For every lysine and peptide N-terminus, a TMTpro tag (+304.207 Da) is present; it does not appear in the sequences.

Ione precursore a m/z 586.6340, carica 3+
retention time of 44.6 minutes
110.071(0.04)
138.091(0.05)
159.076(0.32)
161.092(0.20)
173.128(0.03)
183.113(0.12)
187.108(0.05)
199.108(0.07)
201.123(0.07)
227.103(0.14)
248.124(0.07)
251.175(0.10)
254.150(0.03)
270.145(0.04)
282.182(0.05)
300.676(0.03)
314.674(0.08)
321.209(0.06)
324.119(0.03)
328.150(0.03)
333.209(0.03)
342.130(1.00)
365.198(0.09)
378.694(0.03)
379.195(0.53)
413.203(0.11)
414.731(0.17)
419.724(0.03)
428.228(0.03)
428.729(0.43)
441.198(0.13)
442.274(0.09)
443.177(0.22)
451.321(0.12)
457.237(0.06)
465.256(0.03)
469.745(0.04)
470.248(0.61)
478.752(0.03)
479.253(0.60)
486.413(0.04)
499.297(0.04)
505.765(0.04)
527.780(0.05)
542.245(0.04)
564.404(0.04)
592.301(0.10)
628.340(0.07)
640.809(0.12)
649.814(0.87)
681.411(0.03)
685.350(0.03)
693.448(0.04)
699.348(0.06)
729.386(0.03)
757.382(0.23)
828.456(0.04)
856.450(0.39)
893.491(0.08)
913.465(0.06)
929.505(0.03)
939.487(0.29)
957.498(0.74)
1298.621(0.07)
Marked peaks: 110.071 H immonium; 159.076 internal SA; 161.092 y2; 173.128 internal VT-CO; 183.113 internal VT-H2O; 199.108 internal TP; 201.123 internal VT; 227.103 internal PE; 248.124 y3; 314.674 b3++; 324.119 internal PED-H2O; 328.150 internal TPE; 342.130 internal PED; 379.195 b4++; 419.724 b5-H2O++; 428.729 b5++; 441.198 internal PEDV; 442.274 b1; 443.177 internal TPED; 470.248 b6-H2O++; 479.253 b6++; 499.297 b2; 527.780 b7++; 592.301 b8++; 628.340 b3; 640.809 b9-H2O++; 649.814 b9++; 699.348 b10++; 729.386 a4; 757.382 b4; 828.456 a5; 856.450 b5; 929.505 a6; 939.487 b6-H2O; 957.498 b6; 1298.621 b9
Best hit: HGEEVTPEDVLSAA
Estimated probability: 99%
Mods: only the fixed ones
Chemical formula: C69[13C]7H121N17[15N]2O28
Monoisotopic mass: 1756.8804 Da
Share of listed intensity explained: 84%
Bonds covered: 12 of 13
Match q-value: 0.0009
Precursor neutral mass: 1756.880 Da
Peptide ends: one end was not made by the enzyme
Order not shown by the fragments: none

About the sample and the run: Origin (species): Mus musculus. Sample conditions: extract: streptavidin-enriched biotinylated proteins; fraction: fraction 2. Digestion protease: trypsin. MS2 fragmentation method: HCD.